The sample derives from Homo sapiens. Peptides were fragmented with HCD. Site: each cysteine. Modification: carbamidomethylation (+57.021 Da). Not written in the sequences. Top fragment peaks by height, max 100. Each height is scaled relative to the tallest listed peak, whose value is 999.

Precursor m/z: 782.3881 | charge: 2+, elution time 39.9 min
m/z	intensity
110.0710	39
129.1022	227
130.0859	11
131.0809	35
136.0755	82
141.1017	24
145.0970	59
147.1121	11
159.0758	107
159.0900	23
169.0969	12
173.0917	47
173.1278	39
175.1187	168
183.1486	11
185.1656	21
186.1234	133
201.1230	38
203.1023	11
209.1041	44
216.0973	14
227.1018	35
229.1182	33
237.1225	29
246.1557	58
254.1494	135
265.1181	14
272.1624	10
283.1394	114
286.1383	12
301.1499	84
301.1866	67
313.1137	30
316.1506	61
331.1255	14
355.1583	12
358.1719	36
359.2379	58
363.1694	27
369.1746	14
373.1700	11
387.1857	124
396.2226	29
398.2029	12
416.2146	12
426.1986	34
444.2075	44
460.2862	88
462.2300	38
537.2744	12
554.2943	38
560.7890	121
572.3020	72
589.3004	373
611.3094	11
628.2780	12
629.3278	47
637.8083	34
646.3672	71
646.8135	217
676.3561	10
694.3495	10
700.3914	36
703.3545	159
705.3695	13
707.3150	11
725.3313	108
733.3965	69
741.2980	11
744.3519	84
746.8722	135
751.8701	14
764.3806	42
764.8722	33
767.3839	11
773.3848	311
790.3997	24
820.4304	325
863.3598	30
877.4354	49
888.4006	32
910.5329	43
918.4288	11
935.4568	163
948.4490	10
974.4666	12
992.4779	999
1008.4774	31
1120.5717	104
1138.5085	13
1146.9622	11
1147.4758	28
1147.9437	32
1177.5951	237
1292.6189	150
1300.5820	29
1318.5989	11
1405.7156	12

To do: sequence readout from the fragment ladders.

The precursor at m/z 782.3881 with charge 2+ has a neutral mass of 1562.762 Da.

y ladder, starting at 19.018 for water plus a proton, read from the C-terminus:
y1 175.1187: +156.1009 = R
y2 246.1557: +71.0370 = A
y3 359.2379: +113.0822 = L/I
y4 460.2862: +101.0483 = T
y5 646.3672: +186.0810 = W
y6 733.3965: +87.0293 = S
y7 820.4304: +87.0339 = S
y8 935.4568: +115.0264 = D
y9 992.4779: +57.0211 = G
y10 1120.5717: +128.0938 = K
y11 1177.5951: +57.0234 = G
y12 1292.6189: +115.0238 = D
y13 1405.7156: +113.0967 = L/I
Delta mass, final y ion to intact peptide (MH+): 158.05 = a gap that could be A + S, or G + T

b series, N-terminal residue first, counted from a proton (1.007):
b2 159.0758: +158.0685 = a gap that could be A + S, or G + T
b3 272.1624: +113.0866 = L/I
b4 387.1857: +115.0233 = D
b5 444.2075: +57.0218 = G
b6 572.3020: +128.0945 = K
b7 629.3278: +57.0258 = G
b8 744.3519: +115.0241 = D

These steps get as far as (158.0685 Da)LDGKGDSSWTLAR, leaving the gaps open. L is written for L/I.

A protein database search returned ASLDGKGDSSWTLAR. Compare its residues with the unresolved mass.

158.0685 Da is AS, whose residues add up to 158.069.
The peptide's calculated mass is 1562.769 Da.

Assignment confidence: confident
Fragment annotation: a2 at 131.0809, b2 at 159.0758, Imm-W at 159.0900, internal SL-CO at 173.1278, y1 at 175.1187, internal GK at 186.1234, internal SL at 201.1230, internal LD at 229.1182, y2 at 246.1557, b3-H2O at 254.1494, b3 at 272.1624, internal LDG at 286.1383, internal DGK at 301.1499, internal SLD at 316.1506, internal DGKG at 358.1719, y3 at 359.2379, b4-H2O at 369.1746, internal SLDG at 373.1700, b4 at 387.1857, a5 at 416.2146, b5-H2O at 426.1986, b5 at 444.2075, y4 at 460.2862, b6-H2O at 554.2943, y10^2+ at 560.7890, b6 at 572.3020, y11^2+ at 589.3004, b7-H2O at 611.3094, b7 at 629.3278, y12-H2O^2+ at 637.8083, y5 at 646.3672, y12^2+ at 646.8135, y13-H2O^2+ at 694.3495, y13^2+ at 703.3545, y6 at 733.3965, b8 at 744.3519, y14^2+ at 746.8722, parent-H2O^2+ at 773.3848, y7 at 820.4304, y8 at 935.4568, y9-H2O at 974.4666, y9 at 992.4779, y10 at 1120.5717, y11 at 1177.5951, y12 at 1292.6189, y13 at 1405.7156